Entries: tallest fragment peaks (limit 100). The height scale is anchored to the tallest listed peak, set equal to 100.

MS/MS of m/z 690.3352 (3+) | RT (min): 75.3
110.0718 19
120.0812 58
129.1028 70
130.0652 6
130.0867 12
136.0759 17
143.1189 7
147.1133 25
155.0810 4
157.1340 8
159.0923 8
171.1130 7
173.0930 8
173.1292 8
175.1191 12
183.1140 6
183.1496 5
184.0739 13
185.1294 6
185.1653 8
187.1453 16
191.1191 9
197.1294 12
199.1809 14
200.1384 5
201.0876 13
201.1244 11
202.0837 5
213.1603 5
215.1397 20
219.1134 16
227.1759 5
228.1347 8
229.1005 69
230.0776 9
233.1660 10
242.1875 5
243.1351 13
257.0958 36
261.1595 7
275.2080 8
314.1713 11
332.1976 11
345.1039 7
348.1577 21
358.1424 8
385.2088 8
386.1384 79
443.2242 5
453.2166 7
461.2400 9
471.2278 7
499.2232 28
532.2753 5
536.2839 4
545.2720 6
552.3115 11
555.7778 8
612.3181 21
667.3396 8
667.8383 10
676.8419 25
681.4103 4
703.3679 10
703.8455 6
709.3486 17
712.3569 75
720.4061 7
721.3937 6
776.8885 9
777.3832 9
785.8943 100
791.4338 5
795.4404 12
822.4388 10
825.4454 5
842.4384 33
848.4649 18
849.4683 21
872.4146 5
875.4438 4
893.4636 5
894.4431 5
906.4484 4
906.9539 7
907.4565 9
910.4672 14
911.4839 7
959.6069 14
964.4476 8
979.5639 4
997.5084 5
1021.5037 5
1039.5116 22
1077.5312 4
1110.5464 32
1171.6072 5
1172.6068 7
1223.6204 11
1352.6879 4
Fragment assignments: 147.1133: y1 +K, 275.2080: y2 +K, 552.3115: y4 +NY, 667.3396: y5 +D, 795.4404: y6 +K, 910.4672: y7 +D, 1039.5116: y8 +E, 1110.5464: y9 +A, 555.7778: y9++, 1223.6204: y10 +L, 612.3181: y10++, 1352.6879: y11 +E, 676.8419: y11++, 712.3569: y12++ +A, 785.8943: y13++ +F, 842.4384: y14++ +L, 906.9539: y15++ +E, 257.0958: b2 +C[Pyro-carbamidomethyl]L, 386.1384: b3 +E, 499.2232: b4 +L, 129.1028: y1-H2O, 130.0867: y1-NH3, 1021.5037: y8-H2O, 667.8383: y11-H2O++, 703.8455: y12-NH3++, 776.8885: y13-H2O++, 777.3832: y13-NH3++, 229.1005: a2, 358.1424: a3, 471.2278: a4, 157.1340: internal-LA-CO, 173.0930: internal-AE-CO, 185.1294: internal-LA, 191.1191: internal-FA-CO, 201.0876: internal-AE, 202.0837: internal-DN-CO, 215.1397: internal-LE-CO, 219.1134: internal-FA, 230.0776: internal-DN, 233.1660: internal-LF-CO, 243.1351: internal-LE, 261.1595: internal-LF, 314.1713: internal-AEL, 332.1976: internal-LFA, 348.1577: internal-FAE, 385.2088: internal-AELA, 461.2400: internal-ELFA, 120.0812: imm(F), 136.0759: imm(Y), 907.4565: y15++ iso1
Peptide call: C[Pyro-carbamidomethyl]LELFAELAEDKDNYKK, 0.75
Precursor neutral mass: 2067.984 Da

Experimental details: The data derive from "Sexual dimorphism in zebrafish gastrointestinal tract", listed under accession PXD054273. Origin (species): Danio rerio. Sample details: material: gastrointestinal tract. Proteins were subjected to digestion with trypsin. Instrument used: Q Exactive HF. Fragmentation used: HCD.